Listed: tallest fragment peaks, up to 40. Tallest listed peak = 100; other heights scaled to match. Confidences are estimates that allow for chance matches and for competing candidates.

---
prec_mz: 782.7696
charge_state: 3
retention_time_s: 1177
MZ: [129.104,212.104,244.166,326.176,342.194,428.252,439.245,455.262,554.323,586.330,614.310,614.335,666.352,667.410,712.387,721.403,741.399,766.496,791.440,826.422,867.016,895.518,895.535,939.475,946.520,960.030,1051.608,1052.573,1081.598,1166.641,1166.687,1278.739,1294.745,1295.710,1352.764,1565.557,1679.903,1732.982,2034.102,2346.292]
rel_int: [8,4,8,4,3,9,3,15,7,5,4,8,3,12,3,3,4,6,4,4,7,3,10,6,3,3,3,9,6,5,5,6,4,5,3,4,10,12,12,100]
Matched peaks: 244.166 -> y2, 455.262 -> y4, 554.323 -> y5, 667.410 -> y6, 766.496 -> y7, 895.518 -> y8, 1051.608 -> y10, 1166.641 -> y11, 1294.745 -> y12, 1732.982 -> y16, 960.030 -> y17++, 2034.102 -> y18, 1081.598 -> y19++, 721.403 -> y19+++, 428.252 -> b4, 614.335 -> b5, 826.422 -> b7, 939.475 -> b8, 1052.573 -> b9, 1295.710 -> b11, 1679.903 -> b15, 946.520 -> b17++, 129.104 -> y1-H2O, 2346.292 -> parent, 212.104 -> internal-PN
Leading candidate: ALKDWPDLIKDGVEVIVPNPK (low, 50%); else AIKDWPDLIKDGVEVIVPNPK (low, 50%)
Mass alone cannot separate the I and L versions.

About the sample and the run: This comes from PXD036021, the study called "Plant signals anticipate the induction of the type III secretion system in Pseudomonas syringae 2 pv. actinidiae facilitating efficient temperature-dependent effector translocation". The analysed material came from Pseudomonas syringae. Sample conditions: material: culture supernatant (secretome); medium: hrp-inducing minimal medium (HIM). Enzyme: trypsin. Acquired on TripleTOF 5600.